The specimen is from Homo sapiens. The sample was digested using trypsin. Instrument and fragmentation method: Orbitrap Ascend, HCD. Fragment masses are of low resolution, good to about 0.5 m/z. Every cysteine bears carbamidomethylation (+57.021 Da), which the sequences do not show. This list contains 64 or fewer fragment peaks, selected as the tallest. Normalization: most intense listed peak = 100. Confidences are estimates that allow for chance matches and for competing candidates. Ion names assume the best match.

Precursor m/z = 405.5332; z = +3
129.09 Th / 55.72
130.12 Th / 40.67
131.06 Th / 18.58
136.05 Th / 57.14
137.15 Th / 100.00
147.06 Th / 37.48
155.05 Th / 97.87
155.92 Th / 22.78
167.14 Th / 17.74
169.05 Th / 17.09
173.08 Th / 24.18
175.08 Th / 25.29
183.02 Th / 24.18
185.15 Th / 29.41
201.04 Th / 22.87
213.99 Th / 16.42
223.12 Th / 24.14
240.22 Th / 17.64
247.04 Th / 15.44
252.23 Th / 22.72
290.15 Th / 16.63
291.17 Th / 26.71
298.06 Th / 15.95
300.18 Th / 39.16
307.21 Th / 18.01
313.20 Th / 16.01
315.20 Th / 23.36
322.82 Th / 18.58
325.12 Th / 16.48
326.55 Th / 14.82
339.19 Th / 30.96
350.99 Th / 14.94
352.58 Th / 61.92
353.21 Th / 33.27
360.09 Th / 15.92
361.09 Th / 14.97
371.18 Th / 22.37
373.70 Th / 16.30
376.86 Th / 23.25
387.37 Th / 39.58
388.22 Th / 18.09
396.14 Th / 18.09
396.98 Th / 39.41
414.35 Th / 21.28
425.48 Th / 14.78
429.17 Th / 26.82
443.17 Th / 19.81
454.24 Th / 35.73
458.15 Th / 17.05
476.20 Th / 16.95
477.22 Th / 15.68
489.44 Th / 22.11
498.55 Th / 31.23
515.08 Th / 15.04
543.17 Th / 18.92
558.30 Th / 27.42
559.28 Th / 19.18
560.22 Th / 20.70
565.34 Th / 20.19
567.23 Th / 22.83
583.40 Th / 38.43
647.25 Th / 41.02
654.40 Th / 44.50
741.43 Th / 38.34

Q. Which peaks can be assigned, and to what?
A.
155.05 y1
291.17 y2
454.24 y3
583.40 y4
654.40 y5
741.43 y6
371.18 y6^2
443.17 y8^2
339.19 y9^3
201.04 b2
137.15 y1-18
565.34 y4-18
173.08 a2
543.17 y10^2 or b6-18
136.05 imm Y

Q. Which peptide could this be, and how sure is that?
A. EAEGSSAEYK[Label:13C(6)15N(2)]K[Label:13C(6)15N(2)] [very high, 99%]

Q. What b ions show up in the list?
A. b2.

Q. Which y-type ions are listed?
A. y1, y2, y3, y4, y5, y6, y8 and y9.

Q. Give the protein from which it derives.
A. Nuclear autoantigenic sperm protein (NASP, P49321), residues 627 to 637.

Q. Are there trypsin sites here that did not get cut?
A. It has none.